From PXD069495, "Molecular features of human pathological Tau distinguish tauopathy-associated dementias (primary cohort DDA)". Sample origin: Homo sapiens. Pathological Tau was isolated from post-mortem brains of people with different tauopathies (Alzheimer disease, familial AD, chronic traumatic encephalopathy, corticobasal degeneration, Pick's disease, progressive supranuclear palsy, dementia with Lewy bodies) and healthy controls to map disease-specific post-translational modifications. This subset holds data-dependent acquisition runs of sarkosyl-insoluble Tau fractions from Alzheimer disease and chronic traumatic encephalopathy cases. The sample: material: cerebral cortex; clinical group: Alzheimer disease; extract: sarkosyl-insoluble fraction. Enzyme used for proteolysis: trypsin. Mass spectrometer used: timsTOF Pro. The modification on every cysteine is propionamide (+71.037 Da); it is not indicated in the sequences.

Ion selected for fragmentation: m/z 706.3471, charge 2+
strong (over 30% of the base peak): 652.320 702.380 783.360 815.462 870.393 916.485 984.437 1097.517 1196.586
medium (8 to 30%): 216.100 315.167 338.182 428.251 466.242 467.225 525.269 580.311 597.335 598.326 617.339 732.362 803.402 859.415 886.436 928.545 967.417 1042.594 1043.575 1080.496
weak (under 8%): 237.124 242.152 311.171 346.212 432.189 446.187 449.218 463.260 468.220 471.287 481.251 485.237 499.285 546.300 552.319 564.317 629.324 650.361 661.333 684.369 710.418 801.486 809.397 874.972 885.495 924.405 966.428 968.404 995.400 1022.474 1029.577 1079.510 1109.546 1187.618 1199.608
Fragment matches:
y2	338.182
y3	466.242
y4	652.320
y5	783.360
y6	870.393
y7	984.437
y8	1097.517
y9	1196.586
b2	216.100
b3	315.167
b4	428.251
b6	629.324
y3-17	449.218
y7-18	966.428
y7-17	967.417
y8-18	1079.510
y8-17	1080.496
b5-17	525.269
internal-MWQ	446.187
Proposed peptide: SQVLNSMWQYR
Reliability: 99%
Formula: C62H94N18O18S | Monoisotopic mass: 1410.6714 Da | Intensity explained: 53% | Backbone bonds with an ion: 8 of 10 | Species: Homo sapiens | Observed mass: 1410.680 Da | Cleavage: one end was not made by the enzyme | Order taken from the database: S1-Q2, Y10-R11